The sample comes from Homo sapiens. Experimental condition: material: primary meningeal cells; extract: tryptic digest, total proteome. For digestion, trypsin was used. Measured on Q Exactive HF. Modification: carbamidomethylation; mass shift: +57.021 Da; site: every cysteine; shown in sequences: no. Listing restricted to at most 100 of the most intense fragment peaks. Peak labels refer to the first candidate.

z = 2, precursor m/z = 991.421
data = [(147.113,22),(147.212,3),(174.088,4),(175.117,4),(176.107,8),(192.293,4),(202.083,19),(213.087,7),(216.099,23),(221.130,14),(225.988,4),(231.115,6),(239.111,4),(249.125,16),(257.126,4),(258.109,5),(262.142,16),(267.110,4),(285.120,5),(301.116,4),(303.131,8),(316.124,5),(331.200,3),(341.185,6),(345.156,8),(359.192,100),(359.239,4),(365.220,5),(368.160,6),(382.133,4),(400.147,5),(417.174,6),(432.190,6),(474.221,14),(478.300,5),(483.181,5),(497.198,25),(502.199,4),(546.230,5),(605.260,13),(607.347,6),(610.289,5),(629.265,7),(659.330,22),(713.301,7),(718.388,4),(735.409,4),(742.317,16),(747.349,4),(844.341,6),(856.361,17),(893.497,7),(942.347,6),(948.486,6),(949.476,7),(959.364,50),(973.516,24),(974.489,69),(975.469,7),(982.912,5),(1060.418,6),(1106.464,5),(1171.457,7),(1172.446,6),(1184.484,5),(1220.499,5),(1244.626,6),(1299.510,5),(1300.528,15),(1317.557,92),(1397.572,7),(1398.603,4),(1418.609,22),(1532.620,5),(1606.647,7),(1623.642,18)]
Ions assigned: {"147.113": "y1", "262.142": "y2", "359.192": "y3", "474.221": "y4", "605.260": "y5", "742.317": "y6", "856.361": "y7", "1106.464": "y9", "1220.499": "y10", "1317.557": "y11", "1418.609": "y12", "1532.620": "y13", "249.125": "b2", "1623.642": "b14", "341.185": "y3-H2O", "1300.528": "y11-NH3", "231.115": "b2-H2O", "345.156": "b3-H2O", "432.190": "b4-H2O", "546.230": "b5-H2O", "1606.647": "b14-NH3", "221.130": "a2", "982.912": "prec-NH3 2+", "174.088": "NS-CO internal", "202.083": "NS internal", "213.087": "DP internal", "216.099": "TN internal", "285.120": "TNS-H2O internal", "303.131": "TNS internal", "316.124": "NSN internal", "417.174": "TNSN internal", "713.301": "PNSYNH internal"}
Candidate peptides: {"FTNSNTPNSYNHMDPDK": "confident"}
Molecular formula: C83H120N24O31S | Intensity explained: 57% | Source protein: Torsin-1A-interacting protein 1 (TOR1AIP1, Q5JTV8)